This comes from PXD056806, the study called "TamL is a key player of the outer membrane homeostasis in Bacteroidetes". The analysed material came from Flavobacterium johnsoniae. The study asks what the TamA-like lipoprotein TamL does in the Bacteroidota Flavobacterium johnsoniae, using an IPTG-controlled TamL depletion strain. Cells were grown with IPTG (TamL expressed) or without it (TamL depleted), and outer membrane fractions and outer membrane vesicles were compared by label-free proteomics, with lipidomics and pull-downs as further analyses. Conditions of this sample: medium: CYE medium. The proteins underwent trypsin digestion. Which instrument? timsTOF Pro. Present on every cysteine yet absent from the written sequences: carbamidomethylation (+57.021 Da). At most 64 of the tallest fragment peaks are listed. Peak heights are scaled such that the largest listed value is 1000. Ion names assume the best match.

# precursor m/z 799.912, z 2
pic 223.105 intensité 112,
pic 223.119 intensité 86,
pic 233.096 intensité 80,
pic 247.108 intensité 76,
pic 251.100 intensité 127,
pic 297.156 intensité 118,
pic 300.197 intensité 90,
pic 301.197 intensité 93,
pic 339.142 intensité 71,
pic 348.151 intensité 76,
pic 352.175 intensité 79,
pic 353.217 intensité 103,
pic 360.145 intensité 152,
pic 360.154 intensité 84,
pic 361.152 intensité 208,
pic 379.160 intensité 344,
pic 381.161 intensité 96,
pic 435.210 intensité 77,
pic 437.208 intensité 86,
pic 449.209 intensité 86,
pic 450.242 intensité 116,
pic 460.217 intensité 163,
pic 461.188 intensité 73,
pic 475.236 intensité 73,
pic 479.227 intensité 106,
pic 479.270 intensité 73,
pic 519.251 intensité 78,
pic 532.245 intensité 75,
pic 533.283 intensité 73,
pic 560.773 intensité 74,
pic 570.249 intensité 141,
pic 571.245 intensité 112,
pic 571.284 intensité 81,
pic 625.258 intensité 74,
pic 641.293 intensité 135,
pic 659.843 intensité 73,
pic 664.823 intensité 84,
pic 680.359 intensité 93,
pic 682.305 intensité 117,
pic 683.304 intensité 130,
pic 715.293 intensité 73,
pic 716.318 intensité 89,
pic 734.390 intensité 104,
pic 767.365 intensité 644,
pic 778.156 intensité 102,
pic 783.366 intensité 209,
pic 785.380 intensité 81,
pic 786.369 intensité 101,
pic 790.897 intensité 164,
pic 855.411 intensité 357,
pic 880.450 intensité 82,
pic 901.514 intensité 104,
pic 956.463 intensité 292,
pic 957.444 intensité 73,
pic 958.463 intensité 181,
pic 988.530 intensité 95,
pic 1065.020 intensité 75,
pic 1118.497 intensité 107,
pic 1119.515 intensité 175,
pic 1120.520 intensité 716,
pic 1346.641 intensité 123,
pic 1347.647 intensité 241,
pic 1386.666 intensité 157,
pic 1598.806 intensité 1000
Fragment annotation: 767.365: y7, 880.450: y8 +L, 571.284: y10^2 +NF, 1386.666: y13 +SSA, 449.209: y3-18, 790.897: parent-18^2, 1598.806: parent
Sequence: VISSANFLSGGVYER (0.90)
PTMs: none
Elemental formula: C71H111N19O23
Calculated monoisotopic mass: 1597.8100 Da
Matched intensity: 23%